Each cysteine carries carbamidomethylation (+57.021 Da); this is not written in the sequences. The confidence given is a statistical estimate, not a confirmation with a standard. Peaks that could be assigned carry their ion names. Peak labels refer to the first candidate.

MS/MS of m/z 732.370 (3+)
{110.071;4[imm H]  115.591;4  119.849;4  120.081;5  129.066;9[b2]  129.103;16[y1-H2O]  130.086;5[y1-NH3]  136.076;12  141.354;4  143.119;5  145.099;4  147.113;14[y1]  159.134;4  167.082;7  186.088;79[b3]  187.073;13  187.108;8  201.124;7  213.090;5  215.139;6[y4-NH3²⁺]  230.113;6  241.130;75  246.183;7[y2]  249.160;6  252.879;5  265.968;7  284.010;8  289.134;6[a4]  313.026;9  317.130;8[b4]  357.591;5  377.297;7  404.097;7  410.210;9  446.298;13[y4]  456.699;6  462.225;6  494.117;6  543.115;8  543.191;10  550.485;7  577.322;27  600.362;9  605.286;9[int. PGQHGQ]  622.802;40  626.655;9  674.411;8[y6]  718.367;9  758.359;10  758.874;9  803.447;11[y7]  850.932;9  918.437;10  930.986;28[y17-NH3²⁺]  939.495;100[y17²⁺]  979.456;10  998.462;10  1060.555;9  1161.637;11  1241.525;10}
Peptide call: GAGMPGQHGQITQQELDTVVK as its M+1 isotope (confidence 90%)
PTMs: none
Theoretical neutral mass: 2193.0848 Da
Share of listed intensity explained: 42%
Protein: Protein ERGIC-53 (LMAN1, P49257)
Taxon: Homo sapiens
Precursor neutral mass: 2194.088 Da (M+1 peak)
Order not shown by the fragments: G1-A2, P5-Q14, L16-D17, T18-V19

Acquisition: organism=Homo sapiens. Cleavage enzyme: trypsin. These are HCD spectra.